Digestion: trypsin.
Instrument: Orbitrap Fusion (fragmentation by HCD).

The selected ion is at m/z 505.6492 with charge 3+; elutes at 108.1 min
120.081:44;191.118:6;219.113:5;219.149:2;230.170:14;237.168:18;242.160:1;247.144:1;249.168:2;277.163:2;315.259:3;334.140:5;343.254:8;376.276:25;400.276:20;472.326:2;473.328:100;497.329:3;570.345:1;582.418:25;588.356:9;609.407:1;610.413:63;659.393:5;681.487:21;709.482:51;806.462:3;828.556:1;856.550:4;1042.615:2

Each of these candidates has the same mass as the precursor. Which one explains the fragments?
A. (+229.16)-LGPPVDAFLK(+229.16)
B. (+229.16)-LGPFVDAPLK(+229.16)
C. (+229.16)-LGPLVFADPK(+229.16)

Best fit: C
Match counts for b and y ions: 4 for A, 4 for B and 13 for C.

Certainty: 99%
Fragment annotation:
120.08 imm F
191.12 FA-28 internal
219.11 FA internal
219.15 VF-28 internal
230.17 tag ion
237.17 y2^2+
247.14 VF internal
315.26 a1
334.14 FAD internal
343.25 b1
376.28 y1
400.28 b2
473.33 y2
497.33 b3
570.35 y3-18
582.42 a4
588.36 y3
610.41 b4
659.39 y4
681.49 a5
709.48 b5
806.46 y5
828.56 a6
856.55 b6
1042.62 b8